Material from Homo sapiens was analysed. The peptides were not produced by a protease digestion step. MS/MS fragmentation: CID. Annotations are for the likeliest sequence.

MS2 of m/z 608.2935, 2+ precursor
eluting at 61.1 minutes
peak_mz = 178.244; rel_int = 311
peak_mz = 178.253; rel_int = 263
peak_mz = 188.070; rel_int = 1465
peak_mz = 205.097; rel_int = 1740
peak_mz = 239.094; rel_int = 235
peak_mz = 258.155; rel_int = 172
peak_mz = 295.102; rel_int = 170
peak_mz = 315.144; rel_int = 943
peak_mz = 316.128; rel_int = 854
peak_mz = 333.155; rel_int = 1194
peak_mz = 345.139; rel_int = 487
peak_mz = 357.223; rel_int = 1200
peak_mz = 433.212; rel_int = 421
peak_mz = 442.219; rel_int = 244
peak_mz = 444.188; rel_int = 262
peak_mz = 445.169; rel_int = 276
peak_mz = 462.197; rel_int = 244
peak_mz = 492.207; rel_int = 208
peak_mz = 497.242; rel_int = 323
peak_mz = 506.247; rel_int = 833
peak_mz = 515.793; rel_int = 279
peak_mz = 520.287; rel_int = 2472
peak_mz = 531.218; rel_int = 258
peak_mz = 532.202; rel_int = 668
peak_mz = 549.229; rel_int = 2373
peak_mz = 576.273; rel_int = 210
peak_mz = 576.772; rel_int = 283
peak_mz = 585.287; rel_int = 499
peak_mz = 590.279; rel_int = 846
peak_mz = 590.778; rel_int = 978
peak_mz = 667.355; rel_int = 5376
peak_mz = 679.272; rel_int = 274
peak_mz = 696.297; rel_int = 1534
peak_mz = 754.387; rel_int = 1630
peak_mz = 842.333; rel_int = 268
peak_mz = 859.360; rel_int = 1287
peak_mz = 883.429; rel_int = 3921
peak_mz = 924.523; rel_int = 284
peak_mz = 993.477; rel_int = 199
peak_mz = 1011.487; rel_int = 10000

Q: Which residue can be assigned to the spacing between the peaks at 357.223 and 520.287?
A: Gap: 163.064 | Match: tyrosine (Y) | Residue mass: 163.063

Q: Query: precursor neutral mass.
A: Mass (neutral) 1214.572 Da, computed as (m/z − 1.00728) × 2.

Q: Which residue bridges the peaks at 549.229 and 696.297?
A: It works out to 147.068, which fits phenylalanine (F) (residue mass 147.068).

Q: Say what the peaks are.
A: 205.097 (y1 +W), 333.155 (y2 +Q), 462.197 (y3 +E), 549.229 (y4 +S), 696.297 (y5 +F), 859.360 (y6 +Y), 258.155 (b2 +RT), 357.223 (b3 +V), 520.287 (b4 +Y), 667.355 (b5 +F), 754.387 (b6 +S), 883.429 (b7 +E), 442.219 (b7++), 1011.487 (b8 +Q), 506.247 (b8++), 315.144 (y2-H2O), 316.128 (y2-NH3), 444.188 (y3-H2O), 445.169 (y3-NH3), 531.218 (y4-H2O), 532.202 (y4-NH3), 679.272 (y5-NH3), 842.333 (y6-NH3), 433.212 (b7-H2O++), 993.477 (b8-H2O), 497.242 (b8-H2O++), 345.139 (internal-SEQ), 492.207 (internal-FSEQ)

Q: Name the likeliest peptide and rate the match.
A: RTVYFSEQW (confidence 99%)

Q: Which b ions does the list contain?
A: b2, b3, b4, b5, b6, b7 and b8.

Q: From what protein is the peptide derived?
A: Kinesin-like protein KIF11 (KIF11, P52732), residues 825 to 833.

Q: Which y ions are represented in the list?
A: y1, y2, y3, y4, y5 and y6.

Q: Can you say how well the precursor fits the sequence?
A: Calculation gives m/z 608.2933, hence an error of +0.3 ppm.